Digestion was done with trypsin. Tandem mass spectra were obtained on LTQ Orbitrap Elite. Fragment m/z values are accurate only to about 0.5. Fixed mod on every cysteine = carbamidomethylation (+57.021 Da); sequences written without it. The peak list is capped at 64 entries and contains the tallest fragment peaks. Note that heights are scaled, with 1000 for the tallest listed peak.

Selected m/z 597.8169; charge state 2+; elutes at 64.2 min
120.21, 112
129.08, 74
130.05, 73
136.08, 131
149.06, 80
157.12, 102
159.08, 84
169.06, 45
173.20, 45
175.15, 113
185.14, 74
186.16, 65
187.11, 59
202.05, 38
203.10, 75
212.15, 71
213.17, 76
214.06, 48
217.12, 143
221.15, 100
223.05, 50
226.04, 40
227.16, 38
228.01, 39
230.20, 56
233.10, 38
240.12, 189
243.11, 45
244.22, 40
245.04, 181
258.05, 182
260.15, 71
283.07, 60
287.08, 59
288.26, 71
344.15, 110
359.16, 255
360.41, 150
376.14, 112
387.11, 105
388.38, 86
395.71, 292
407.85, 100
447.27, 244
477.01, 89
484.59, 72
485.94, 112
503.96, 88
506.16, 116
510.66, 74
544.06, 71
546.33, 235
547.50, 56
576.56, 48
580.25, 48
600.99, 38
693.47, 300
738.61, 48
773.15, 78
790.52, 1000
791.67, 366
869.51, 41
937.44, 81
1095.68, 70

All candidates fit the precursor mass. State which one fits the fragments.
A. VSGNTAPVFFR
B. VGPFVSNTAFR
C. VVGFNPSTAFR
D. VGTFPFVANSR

Best fit: D

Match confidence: very high, 99%
Explained peaks: F immonium = 120.21, a2 = 129.08, b2 = 157.12, y1 = 175.15, a3 = 230.20, b3-H2O = 240.12, b3 = 258.05, y3-NH3 = 359.16, y3 = 376.14, y7²⁺ = 395.71, y4 = 447.27, y5 = 546.33, y5 M+1 = 547.50, y6 = 693.47, y7 = 790.52, y7 M+1 = 791.67, y8 = 937.44, y10 = 1095.68